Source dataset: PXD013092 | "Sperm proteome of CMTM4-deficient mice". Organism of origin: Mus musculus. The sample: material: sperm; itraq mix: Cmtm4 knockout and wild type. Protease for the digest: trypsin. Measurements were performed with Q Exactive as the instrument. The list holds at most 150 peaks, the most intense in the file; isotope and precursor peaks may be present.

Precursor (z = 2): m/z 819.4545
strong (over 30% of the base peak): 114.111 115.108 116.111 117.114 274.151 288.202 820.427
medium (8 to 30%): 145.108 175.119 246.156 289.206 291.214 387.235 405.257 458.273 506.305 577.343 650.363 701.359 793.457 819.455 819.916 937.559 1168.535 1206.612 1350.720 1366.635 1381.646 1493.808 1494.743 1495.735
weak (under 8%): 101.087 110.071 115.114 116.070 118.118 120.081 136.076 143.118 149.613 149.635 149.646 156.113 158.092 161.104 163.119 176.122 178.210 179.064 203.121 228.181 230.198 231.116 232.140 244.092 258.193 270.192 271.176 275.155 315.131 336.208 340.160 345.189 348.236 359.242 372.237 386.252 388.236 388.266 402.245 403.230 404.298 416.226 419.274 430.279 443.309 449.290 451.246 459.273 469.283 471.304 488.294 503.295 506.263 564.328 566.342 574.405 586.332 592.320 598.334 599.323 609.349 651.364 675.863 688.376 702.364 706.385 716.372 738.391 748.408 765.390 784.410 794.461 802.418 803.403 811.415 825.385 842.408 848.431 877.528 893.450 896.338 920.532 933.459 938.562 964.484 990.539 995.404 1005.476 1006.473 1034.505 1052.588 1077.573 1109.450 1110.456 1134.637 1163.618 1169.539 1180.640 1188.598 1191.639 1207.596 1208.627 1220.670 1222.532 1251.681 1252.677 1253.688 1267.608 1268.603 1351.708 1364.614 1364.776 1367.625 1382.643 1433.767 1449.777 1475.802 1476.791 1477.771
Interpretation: none found